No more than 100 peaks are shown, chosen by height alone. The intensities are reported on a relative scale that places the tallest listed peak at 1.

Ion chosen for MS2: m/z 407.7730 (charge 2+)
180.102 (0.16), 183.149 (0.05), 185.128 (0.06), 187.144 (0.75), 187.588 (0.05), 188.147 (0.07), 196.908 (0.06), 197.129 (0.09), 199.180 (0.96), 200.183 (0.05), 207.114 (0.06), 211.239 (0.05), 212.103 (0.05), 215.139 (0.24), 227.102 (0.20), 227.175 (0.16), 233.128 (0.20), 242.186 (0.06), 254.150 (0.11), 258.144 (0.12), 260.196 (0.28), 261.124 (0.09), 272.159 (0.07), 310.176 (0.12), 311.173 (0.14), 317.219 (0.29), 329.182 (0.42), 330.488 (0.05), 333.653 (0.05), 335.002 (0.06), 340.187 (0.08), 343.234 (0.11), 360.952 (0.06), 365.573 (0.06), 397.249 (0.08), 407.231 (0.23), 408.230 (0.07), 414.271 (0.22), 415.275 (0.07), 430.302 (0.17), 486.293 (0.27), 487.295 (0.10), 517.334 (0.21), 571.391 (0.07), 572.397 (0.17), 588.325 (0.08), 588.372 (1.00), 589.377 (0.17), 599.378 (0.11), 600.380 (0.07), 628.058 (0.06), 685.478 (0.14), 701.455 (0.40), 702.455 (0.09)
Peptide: LLASLGIK, probability 99%
Modified residues: none
Chemical formula: C38H71N9O10
Share of listed intensity explained: 50%
Bond coverage: 6 of 7
Organism: Chlorobaculum tepidum
Precursor neutral mass: 813.531 Da
Fragment assignments:
m/z 185.128: internal LA
m/z 199.180: a2
m/z 200.183: a2 iso1
m/z 227.175: b2
m/z 242.186: y2-H2O
m/z 254.150: internal LAS-H2O
m/z 258.144: internal SLG
m/z 260.196: y2
m/z 272.159: internal LAS
m/z 317.219: y3
m/z 329.182: internal ASLG
m/z 430.302: y4
m/z 517.334: y5
m/z 588.372: y6
m/z 589.377: y6 iso1
m/z 701.455: y7
m/z 702.455: y7 iso1

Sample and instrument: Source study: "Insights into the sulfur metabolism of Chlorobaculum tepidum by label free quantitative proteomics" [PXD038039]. Sampled organism(s): Chlorobaculum tepidum TLS. Sample details: material: whole cell lysate; time: 40 hours post incubation. Protein digestion was performed with trypsin. Fragmentation used: HCD.